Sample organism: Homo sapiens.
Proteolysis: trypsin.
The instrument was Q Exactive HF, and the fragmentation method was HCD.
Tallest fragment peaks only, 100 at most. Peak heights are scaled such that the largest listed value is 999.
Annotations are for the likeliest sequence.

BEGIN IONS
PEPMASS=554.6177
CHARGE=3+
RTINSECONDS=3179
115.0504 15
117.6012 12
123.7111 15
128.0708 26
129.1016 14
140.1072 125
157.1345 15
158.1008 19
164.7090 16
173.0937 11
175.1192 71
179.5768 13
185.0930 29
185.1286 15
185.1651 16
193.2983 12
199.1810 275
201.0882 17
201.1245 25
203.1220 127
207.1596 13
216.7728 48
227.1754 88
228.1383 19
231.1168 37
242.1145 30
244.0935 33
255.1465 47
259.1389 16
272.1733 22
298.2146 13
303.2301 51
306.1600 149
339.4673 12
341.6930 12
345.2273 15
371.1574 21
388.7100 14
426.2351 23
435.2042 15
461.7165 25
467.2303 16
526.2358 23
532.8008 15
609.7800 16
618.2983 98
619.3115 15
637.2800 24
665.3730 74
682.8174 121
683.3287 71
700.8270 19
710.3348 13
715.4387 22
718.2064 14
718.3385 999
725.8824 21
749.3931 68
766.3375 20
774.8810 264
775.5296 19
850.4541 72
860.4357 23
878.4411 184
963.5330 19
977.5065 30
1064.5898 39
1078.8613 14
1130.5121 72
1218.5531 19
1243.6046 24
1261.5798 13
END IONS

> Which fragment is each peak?
y1 175.1192
y2 306.1600
y3 435.2042
y5 637.2800
y7²⁺ 461.7165
y8²⁺ 526.2358
y9²⁺ 618.2983
y10²⁺ 682.8174
y11²⁺ 718.3385
y12²⁺ 774.8810
b2 227.1754
b3 298.2146
y9-NH3 1218.5531
y9-NH3²⁺ 609.7800
a2 199.1810
int. LA-CO 157.1345
int. AE-CO 173.0937
int. LA 185.1286
int. AE 201.0882

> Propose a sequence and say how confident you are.
LLAEK[Propionyl]EREMAEMR
Certainty: highly likely

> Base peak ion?
Ion y11²⁺ is the peak at m/z 718.3385: the last 11 residues (AEKEREMAEMR), charge 2+.

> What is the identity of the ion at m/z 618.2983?
The signal at m/z 618.2983 corresponds to y9²⁺, namely the last 9 residues (KEREMAEMR), charge 2+.

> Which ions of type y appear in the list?
y1, y2, y3, y5, y7, y8, y9, y10, y11 and y12.

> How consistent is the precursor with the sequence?
With a calculated m/z of 554.6165, the error comes to +2.2 ppm.